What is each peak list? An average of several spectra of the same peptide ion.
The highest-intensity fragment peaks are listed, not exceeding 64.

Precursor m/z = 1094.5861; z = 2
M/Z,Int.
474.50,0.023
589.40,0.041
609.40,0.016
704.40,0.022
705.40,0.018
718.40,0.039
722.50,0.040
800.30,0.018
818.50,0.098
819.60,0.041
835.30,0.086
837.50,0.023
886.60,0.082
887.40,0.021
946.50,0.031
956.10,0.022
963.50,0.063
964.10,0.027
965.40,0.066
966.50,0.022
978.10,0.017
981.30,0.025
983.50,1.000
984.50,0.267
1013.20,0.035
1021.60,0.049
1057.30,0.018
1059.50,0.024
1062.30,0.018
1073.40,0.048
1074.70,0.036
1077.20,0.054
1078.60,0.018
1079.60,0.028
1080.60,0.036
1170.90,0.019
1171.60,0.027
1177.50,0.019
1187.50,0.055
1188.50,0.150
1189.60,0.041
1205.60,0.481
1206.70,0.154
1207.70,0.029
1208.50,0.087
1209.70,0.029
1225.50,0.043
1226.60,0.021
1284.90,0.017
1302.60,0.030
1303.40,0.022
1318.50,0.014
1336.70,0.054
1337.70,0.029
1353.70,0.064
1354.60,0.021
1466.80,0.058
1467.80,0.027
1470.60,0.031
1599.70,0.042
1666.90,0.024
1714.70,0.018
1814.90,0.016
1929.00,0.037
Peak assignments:
mz,ion
474.50,y4
589.40,y5
704.40,b6-H2O
718.40,y6
722.50,b6
818.50,b7-NH3
819.60,b7-NH3 13C
835.30,b7
886.60,y8
887.40,y8 13C
946.50,b8-NH3
963.50,b8
983.50,y9
984.50,y9 13C
1079.60,y10-H2O
1080.60,y10-NH3
1188.50,b10-NH3
1189.60,b10-NH3 13C
1205.60,b10
1206.70,b10 13C
1208.50,y11-NH3
1209.70,y11-NH3 13C
1225.50,y11
1226.60,y11 13C
1302.60,b11
1303.40,b11 13C
1336.70,y12-NH3
1337.70,y12-NH3 13C
1353.70,y12
1354.60,y12 13C
1466.80,y13
1467.80,y13 13C
1599.70,b14
1666.90,y15
1929.00,b17
Sequences that fit:
  NIFFSLLQQNPPAEDTLLK (99%)
Calculated mass: 2187.1576 Da; Explained intensity: 81%; Cleavages seen: 10 of 18; Source protein: Translocation protein sec66 (sec66, Q9UUA4); Residues: 48-66; Species: Schizosaccharomyces pombe; Residues whose order the peaks leave open: N1-F4, S5-L6, Q9-N10, P12-A13, T16-L17, L18-K19

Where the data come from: The origin of the sample is Schizosaccharomyces pombe. MS/MS fragmentation: CID. MS2 resolution: low (0.5 m/z tolerance).